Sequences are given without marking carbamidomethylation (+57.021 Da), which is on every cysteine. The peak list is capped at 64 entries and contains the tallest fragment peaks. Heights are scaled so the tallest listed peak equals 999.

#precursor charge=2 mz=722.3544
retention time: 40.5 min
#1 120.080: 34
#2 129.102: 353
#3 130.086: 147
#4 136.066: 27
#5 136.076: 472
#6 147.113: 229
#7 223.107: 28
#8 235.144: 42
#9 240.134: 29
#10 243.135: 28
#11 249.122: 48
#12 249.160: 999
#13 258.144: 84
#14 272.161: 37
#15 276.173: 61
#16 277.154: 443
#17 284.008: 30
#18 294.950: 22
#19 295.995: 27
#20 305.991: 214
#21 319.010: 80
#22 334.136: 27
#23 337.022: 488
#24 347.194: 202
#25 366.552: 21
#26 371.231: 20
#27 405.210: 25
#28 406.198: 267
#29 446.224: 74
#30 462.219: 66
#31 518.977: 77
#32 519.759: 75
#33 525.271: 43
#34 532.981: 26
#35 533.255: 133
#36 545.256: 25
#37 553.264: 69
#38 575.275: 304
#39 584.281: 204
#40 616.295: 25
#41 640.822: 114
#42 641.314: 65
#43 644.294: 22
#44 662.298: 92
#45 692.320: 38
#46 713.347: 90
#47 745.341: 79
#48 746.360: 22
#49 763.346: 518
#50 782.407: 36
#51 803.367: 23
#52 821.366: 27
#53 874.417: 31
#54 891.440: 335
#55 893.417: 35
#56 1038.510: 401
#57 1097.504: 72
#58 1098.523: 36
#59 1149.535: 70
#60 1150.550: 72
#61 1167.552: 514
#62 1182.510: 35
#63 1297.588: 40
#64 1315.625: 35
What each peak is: y1 147.113; y3 347.194; y4 462.219; y5 533.255; y6 662.298; y7 763.346; y8 891.440; y8^2 446.224; y9 1038.510; y9^2 519.759; y10 1167.552; y10^2 584.281; y11^2 640.822; b2 277.154; b3 406.198; b4 553.264; b6 782.407; b9 1097.504; b11 1297.588; y1-H2O 129.102; y1-NH3 130.086; y2-H2O 258.144; y6-H2O 644.294; y7-H2O 745.341; y8-NH3 874.417; y10-H2O 1149.535; y10-H2O^2 575.275; b10-H2O 1150.550; a2 249.160; a4 525.271; precursor-H2O^2 713.347; internal IE 243.135; internal FK 276.173; internal EFK 405.210; Imm-F 120.080; Imm-Y 136.076
Peptide matches:
1. YIEFKTEADAEK [99%]
PTMs: none | Theoretical neutral mass: 1442.6929 Da | Precursor mass error: +0.9 ppm | Protein match: Nucleolin (NCL, P19338) | Organism: Homo sapiens | Observed mass: 1442.694 Da | Residues the ladder does not order: A10-E11

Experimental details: The sample was prepared from Homo sapiens. Fragmented using HCD.